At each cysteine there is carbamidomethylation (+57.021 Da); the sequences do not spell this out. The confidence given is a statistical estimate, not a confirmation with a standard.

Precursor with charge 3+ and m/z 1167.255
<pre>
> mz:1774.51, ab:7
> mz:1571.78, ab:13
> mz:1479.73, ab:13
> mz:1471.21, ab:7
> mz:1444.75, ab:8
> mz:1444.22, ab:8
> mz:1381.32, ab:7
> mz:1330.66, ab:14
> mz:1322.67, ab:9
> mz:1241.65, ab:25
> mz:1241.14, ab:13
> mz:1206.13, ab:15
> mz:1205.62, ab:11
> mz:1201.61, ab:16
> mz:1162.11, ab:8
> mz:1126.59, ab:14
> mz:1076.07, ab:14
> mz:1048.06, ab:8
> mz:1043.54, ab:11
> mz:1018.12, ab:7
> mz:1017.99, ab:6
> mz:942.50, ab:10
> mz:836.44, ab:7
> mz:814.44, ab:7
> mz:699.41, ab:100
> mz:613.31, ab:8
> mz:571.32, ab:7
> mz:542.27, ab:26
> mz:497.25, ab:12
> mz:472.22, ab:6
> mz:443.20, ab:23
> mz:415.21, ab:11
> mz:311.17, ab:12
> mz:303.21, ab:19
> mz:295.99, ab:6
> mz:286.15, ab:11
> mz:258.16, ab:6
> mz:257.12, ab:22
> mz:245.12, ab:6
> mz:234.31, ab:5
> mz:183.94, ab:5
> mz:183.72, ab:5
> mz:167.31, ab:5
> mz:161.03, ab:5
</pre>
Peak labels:
303.21 → y(2)
699.41 → y(6)
814.44 → y(7)
942.50 → y(9)
1043.54 → y(10)
1201.61 → y(12)
1330.66 → y(13)
1571.78 → y(15)
1076.07 → y(21)^2+
1126.59 → y(22)^2+
1162.11 → y(23)^2+
1205.62 → y(24)^2+
1241.14 → y(25)^2+
1322.67 → y(26)^2+
1444.22 → y(28)^2+
1479.73 → y(29)^2+
257.12 → b(3)
443.20 → b(4)
542.27 → b(5)
613.31 → b(6)
1471.21 → y(29)-17^2+
415.21 → a(4)
258.16 → int. WV-28
286.15 → int. WV
311.17 → int. PVN
472.22 → int. WVAD
1241.65 → y(25)^2+ iso1
Shortlist:
1) AGQWVADQYASATGPVNIVQLEGTTGADPAIDRK, probability 99%
PTMs: none
Explained intensity: 79%

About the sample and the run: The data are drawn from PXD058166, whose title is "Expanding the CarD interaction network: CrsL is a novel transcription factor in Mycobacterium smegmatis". The sample was obtained from Mycolicibacterium smegmatis. Sample conditions: material: cells; genotype: CarD-FLAG; treatment: anhydrotetracycline induction; dose: 1 ng/mL anhydrotetracycline; time: stationary phase (24 h); medium: Middlebrook 7H9 with 0.2% glycerol and 0.05% Tween 80; extract: anti-FLAG immunoprecipitation eluate. Protease used: trypsin. Measured on Orbitrap Fusion Lumos (HCD).